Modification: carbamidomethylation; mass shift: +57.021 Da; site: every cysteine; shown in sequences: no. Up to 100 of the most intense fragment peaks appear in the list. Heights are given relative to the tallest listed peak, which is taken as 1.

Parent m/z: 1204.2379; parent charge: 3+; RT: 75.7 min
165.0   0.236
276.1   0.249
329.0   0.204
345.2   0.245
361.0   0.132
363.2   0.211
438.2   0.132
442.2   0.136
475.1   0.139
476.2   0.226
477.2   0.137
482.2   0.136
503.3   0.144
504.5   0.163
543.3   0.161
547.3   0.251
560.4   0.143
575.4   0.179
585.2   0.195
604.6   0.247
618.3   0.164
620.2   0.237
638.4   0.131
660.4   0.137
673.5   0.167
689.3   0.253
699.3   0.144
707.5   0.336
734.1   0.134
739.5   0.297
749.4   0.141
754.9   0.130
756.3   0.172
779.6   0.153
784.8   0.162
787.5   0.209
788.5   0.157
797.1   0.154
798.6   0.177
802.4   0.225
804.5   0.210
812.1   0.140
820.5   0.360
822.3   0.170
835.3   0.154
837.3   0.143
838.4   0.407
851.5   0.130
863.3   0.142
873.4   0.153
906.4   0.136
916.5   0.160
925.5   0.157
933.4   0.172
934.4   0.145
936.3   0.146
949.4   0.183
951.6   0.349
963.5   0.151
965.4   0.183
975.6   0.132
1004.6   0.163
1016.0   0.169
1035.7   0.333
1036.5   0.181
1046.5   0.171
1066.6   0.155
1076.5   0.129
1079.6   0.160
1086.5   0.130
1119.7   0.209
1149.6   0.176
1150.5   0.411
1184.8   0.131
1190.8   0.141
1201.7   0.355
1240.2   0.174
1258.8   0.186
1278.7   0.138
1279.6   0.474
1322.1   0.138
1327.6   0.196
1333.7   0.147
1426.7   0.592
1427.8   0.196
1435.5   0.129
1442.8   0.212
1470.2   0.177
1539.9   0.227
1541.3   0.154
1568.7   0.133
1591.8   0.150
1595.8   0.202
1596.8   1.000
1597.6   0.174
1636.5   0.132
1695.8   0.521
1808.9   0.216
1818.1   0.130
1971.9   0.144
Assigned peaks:
1596.8 y14
1426.7 y12
1695.8 y15
1279.6 y11 or b12
1150.5 y10
838.4 b8
820.5 y7
1201.7 y21^2
951.6 b9
707.5 y6
1035.7 y9
547.3 y5
276.1 b2
345.2 y3-18 or b3-18
620.2 b6
1539.9 y13
476.2 y4
1808.9 y16
363.2 y3 or b3
1427.8 y12 iso1
1597.6 y14 iso1
933.4 b9-18
1079.6 b10
916.5 y8-18
1971.9 y17
503.3 b5-18
1086.5 y19^2
Best match: FQSSAVM(ox)ALQEACEAYLVGLFEDTNLCAIHAK(+8) [0.99]
Formula: C151[13C]6H244N38[15N]2O51S3 | Precursor mass error: -3.2 ppm | Intensity explained: 41% | Species: Homo sapiens | Residues the ladder does not order: F1-Q2, S3-V6, M7-A8, A12-C13, E14-A15, F21-E22, T24-N25, I29-K32

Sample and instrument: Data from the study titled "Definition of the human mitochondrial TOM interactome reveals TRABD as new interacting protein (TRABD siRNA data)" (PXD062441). Source organism: Homo sapiens. Recorded for this sample: strain: HEK293 Flp-In T-REx; material: whole cell lysate; medium: SILAC DMEM high glucose with 10% dialyzed FBS; time: 72 h after siRNA transfection; silac mix: TRABD siRNA versus non-targeting siRNA. The proteins underwent trypsin digestion. Mass spectrometer Orbitrap Ascend, fragmentation HCD. Expect fragment mass errors of up to 0.5 m/z.